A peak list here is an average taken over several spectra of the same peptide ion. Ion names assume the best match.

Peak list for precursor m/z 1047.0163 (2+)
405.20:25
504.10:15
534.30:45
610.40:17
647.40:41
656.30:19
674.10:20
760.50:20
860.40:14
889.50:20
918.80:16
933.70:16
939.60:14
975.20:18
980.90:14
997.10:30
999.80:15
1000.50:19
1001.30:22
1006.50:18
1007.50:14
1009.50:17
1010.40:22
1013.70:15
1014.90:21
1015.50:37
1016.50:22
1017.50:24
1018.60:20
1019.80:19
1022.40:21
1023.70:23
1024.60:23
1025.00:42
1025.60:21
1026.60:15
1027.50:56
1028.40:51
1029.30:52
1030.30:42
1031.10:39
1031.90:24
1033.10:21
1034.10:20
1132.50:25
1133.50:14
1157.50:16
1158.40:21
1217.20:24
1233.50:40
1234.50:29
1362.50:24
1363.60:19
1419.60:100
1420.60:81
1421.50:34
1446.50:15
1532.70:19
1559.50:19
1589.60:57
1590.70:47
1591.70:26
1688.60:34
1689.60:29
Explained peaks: y3 or b4 = 405.20, b5 = 504.10, y4 = 534.30, y5 = 647.40, b7-H2O = 656.30, b7 = 674.10, y6 = 760.50, b9 = 860.40, y7 = 889.50, y17++ = 975.20, y8-H2O = 1000.50, y9 = 1132.50, y9 isotope = 1133.50, y10 = 1233.50, y10 isotope = 1234.50, y11 = 1362.50, y11 isotope = 1363.60, y12 = 1419.60, y12 isotope = 1420.60, b14 = 1446.50, y13 = 1532.70, b15 = 1559.50, y14 = 1589.60, y14 isotope = 1590.70, y15 or b16 = 1688.60
Peptide candidates: {"SGLM(+15.99)VGLGETNEEIIEVMR": 0.99}
Modified residues: oxidation on M4
Calculated monoisotopic mass: 2092.0180 Da
Cleavages seen: 11 of 18
Protein: Lipoyl synthase (lipA, P60716)
Position in protein: 232-250
Order not fixed by the main ion series: S1-G2, L3-V5, N11-E12, E16-R19

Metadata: The sample was taken from Escherichia coli. Which fragmentation method? CID. Fragments were measured at unit resolution, so match them within 0.5 m/z.